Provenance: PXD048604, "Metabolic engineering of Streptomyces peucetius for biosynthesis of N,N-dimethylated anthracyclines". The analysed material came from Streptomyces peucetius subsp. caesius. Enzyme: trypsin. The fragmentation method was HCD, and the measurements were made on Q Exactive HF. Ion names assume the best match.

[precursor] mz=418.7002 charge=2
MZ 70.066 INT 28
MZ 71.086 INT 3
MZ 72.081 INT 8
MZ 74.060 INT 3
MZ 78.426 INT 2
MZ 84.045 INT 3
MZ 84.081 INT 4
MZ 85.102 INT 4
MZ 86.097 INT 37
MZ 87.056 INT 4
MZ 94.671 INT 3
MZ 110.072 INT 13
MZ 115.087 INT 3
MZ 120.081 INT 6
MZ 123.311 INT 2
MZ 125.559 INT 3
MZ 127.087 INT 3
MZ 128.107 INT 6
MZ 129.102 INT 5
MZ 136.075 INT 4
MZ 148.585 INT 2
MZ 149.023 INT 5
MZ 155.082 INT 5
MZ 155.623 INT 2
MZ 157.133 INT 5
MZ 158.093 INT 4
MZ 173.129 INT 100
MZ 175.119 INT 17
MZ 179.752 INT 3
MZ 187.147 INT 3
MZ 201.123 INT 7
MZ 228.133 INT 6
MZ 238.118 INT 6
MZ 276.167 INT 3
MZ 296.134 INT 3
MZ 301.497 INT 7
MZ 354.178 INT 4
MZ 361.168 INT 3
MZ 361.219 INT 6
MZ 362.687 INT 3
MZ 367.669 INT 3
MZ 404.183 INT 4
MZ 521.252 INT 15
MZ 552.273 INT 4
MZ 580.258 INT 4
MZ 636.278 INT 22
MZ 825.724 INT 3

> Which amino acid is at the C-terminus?
Arginine, R.

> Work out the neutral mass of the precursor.
835.386 Da, obtained as 2 × (m/z − 1.00728).

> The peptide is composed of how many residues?
Residue count: 7.

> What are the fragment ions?
175.119 is y1 +R | 361.219 is y3 +SV | 521.252 is y4 +C[Carbamidomethyl] | 636.278 is y5 +D | 201.123 is b2 +SI | 158.093 is y1-NH3 | 173.129 is a2 | 72.081 is Imm-V | 86.097 is Imm-L/I

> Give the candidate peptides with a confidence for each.
1. SIDC[Carbamidomethyl]SVR, high, 95%

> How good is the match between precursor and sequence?
Since the calculated m/z is 418.7002, the error works out to +0.1 ppm.